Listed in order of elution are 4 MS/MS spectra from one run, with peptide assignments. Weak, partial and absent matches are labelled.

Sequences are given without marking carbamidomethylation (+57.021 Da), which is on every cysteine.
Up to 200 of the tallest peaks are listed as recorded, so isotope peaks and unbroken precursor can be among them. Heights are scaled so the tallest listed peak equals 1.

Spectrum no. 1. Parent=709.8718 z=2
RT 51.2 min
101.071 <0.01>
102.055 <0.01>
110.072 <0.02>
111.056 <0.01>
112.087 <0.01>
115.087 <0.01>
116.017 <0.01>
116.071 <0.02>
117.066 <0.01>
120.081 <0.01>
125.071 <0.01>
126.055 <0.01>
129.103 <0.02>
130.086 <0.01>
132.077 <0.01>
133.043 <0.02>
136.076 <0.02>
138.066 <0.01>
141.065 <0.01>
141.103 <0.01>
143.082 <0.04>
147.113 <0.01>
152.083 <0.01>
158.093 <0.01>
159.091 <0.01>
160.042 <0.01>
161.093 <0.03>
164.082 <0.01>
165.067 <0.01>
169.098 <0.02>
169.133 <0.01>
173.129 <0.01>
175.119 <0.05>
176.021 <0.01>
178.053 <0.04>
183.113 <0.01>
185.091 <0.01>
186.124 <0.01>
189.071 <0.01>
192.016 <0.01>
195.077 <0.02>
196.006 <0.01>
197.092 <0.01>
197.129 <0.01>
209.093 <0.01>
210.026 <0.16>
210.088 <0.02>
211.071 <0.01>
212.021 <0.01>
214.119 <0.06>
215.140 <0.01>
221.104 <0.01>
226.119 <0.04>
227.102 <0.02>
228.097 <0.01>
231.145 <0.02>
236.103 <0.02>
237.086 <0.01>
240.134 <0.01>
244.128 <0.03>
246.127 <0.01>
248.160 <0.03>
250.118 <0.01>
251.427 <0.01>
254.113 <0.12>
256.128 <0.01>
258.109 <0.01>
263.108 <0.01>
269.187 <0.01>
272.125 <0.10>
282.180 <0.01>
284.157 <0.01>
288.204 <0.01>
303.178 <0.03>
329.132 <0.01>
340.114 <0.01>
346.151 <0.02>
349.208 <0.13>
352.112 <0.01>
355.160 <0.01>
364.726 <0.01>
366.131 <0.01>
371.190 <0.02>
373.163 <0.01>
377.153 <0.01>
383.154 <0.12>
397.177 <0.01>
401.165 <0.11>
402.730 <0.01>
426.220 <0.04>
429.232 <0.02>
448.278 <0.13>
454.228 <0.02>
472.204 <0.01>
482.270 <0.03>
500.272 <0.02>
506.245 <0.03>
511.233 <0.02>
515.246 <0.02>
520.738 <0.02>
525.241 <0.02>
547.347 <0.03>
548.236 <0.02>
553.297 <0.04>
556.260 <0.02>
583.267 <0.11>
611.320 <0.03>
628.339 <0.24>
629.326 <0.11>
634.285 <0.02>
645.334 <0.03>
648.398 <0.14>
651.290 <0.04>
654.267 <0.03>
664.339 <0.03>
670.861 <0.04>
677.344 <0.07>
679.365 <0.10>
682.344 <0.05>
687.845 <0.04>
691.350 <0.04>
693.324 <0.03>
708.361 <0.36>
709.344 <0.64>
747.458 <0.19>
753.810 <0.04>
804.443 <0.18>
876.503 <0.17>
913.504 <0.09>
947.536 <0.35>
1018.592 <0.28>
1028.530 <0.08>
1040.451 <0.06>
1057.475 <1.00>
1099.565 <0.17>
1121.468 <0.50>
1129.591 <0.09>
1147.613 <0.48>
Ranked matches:
1. [Acetyl]-TQEAAEVTVVTTK (prob. 85%)
Error: -0.7 ppm
Cleavages seen: 11 of 12
Observed mass: 1417.729 Da
Fragment matches: 147.113 y1, 248.160 y2, 349.208 y3, 448.278 y4, 547.347 y5, 648.398 y6, 747.458 y7, 876.503 y8, 947.536 y9, 1018.592 y10, 1147.613 y11, 272.125 b2, 401.165 b3, 472.204 b4, 129.103 y1-H2O, 130.086 y1-NH3, 1129.591 y11-H2O, 629.326 y12-H2O(2+), 254.113 b2-H2O, 383.154 b3-H2O, 654.267 b6-H2O, 116.071 a1, 244.128 a2, 371.190 AAEV internal, 429.232 EVTV internal, 101.071 Q immonium, 102.055 E immonium

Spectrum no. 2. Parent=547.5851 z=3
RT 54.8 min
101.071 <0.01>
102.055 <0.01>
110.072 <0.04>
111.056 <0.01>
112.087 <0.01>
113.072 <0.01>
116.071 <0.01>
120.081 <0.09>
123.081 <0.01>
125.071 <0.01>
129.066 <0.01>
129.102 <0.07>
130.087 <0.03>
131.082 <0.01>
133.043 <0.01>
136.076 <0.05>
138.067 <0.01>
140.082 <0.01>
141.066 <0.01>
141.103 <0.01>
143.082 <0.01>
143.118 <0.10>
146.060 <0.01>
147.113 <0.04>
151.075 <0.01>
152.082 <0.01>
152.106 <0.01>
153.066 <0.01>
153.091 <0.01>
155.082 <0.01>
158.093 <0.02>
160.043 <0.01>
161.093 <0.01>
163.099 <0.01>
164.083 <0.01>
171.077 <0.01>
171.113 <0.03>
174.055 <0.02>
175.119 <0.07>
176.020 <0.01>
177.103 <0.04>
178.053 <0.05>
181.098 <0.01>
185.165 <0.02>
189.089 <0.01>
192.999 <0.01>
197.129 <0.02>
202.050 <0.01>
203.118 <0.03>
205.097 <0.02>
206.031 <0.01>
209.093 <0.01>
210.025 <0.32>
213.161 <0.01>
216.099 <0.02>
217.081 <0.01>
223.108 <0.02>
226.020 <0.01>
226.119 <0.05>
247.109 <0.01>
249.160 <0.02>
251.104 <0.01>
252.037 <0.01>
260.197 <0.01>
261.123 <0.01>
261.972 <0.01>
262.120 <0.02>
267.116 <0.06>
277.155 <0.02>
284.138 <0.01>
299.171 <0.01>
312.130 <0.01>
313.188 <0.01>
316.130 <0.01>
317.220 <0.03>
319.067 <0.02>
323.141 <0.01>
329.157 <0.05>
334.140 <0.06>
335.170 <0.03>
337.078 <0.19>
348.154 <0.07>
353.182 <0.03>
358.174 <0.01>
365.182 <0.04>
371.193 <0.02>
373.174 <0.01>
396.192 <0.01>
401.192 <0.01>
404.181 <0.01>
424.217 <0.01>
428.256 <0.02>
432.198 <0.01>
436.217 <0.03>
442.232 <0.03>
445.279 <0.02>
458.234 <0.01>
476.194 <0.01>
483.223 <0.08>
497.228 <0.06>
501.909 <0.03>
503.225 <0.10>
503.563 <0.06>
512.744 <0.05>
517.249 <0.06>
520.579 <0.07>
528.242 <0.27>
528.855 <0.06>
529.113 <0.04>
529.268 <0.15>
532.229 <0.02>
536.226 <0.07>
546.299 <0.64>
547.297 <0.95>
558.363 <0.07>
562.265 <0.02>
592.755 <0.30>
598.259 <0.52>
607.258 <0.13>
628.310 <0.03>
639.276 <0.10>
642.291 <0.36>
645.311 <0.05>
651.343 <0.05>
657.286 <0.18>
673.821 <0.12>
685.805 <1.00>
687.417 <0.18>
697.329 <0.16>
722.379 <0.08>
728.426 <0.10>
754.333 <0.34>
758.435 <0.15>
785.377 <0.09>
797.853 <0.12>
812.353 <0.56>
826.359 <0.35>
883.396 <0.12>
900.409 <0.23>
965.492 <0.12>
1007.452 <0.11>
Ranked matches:
1. M[Oxidation]FGFNKDKEYW[Dioxidation]K (prob. 90%)
Error: -0.4 ppm
Cleavages seen: 8 of 11
Observed mass: 1639.733 Da
Fragment matches: 147.113 y1, 365.182 y2, 528.242 y3, 657.286 y4, 785.377 y5, 900.409 y6, 645.311 y9(2+), 673.821 y10(2+), 129.102 y1-H2O, 130.087 y1-NH3, 348.154 y2-NH3, 639.276 y4-H2O, 267.116 a2, 102.055 E immonium, 120.081 F immonium, 136.076 Y immonium

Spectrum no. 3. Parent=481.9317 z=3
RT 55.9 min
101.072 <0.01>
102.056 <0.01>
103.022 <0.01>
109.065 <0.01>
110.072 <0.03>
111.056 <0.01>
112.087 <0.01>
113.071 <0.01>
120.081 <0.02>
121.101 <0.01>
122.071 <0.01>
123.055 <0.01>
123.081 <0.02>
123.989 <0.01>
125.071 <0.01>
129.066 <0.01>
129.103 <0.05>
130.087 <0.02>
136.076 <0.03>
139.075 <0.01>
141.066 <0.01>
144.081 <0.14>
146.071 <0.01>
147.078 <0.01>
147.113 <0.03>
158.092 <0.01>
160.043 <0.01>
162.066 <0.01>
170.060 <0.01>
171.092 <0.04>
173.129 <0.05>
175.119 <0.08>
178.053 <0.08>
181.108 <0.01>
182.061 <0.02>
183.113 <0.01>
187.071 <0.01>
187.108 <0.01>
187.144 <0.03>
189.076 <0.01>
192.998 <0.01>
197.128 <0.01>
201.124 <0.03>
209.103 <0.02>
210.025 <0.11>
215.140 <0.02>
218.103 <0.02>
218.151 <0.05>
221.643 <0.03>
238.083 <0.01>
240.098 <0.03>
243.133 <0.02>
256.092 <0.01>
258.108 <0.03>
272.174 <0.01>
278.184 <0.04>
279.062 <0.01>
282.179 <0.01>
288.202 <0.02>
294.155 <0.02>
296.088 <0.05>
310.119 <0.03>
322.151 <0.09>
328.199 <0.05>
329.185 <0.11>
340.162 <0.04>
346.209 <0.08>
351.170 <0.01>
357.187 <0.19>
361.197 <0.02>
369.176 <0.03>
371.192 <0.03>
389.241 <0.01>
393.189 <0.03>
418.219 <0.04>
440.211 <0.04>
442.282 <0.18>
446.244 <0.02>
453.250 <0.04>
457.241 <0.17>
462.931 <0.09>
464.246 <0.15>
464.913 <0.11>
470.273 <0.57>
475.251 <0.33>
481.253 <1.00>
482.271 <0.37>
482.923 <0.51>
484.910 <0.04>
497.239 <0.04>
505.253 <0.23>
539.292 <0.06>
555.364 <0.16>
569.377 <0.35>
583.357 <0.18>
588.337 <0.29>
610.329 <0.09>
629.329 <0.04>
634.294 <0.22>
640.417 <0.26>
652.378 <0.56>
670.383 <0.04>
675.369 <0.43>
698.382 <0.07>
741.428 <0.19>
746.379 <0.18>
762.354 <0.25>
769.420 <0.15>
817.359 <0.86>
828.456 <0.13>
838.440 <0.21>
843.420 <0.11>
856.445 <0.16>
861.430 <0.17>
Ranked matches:
1. ARELLS[Formyl]ASLEQAK (prob. 75%)
2. ARELLSAS[Formyl]LEQAK (prob. 5%)
Observed mass: 1442.773 Da
Fragment matches, taking the likeliest candidate: 147.113 y1, 218.151 y2, 346.209 y3, 475.251 y4, 588.337 y5, 675.369 y6, 861.430 y8, 357.187 b3, 470.273 b4, 583.357 b5, 698.382 b6, 769.420 b7, 856.445 b8, 129.103 y1-H2O, 130.087 y1-NH3, 201.124 y2-NH3, 328.199 y3-H2O, 329.185 y3-NH3, 457.241 y4-H2O, 843.420 y8-H2O, 340.162 b3-NH3, 453.250 b4-NH3, 838.440 b8-H2O, 555.364 a5, 741.428 a7, 828.456 a8, 371.192 LEQ internal, 101.072 Q immonium, 102.056 E immonium, 112.087 R-NH3 immonium

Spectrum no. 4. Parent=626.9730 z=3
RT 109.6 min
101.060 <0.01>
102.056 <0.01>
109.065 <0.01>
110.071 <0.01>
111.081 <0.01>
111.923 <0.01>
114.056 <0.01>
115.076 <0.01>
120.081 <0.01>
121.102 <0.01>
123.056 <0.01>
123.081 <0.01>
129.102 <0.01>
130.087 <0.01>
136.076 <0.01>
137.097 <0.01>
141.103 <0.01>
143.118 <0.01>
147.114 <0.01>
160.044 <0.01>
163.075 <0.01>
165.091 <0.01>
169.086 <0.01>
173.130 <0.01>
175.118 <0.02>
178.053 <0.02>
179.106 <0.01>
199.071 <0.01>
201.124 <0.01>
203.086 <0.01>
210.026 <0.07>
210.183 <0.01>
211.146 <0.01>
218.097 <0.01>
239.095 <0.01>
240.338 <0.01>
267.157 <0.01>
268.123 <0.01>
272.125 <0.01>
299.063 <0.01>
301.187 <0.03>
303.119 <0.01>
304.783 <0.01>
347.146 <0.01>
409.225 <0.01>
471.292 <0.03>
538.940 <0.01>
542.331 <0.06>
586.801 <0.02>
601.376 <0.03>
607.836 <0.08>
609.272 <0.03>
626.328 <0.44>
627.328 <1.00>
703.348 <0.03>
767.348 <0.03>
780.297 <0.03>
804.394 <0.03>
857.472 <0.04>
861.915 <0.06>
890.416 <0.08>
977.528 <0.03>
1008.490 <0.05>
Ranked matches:
1. VGDATENALESEVAGLGPK with a sodium ion in place of a proton (+21.982 Da); the site is not settled (prob. 90%)
Observed mass: 1877.897 Da
Fragment matches: 147.114 y1, 301.187 y3, 471.292 y5, 542.331 y6, 857.472 y9, 1008.490 y10, 804.394 y16(2+), 861.915 y17(2+), 890.416 y18(2+), 272.125 b3, 130.087 y1-NH3, 129.102 a2, 102.056 E immonium

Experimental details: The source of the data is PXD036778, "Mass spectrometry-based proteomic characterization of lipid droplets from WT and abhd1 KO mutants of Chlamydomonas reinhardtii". In terms of species, the sample is from Chlamydomonas reinhardtii. Conditions of this sample: material: isolated lipid droplets; treatment: nitrogen starvation; genotype: abhd1-1 knockout. Proteolysis was carried out with trypsin. Source instrument: Q Exactive HF.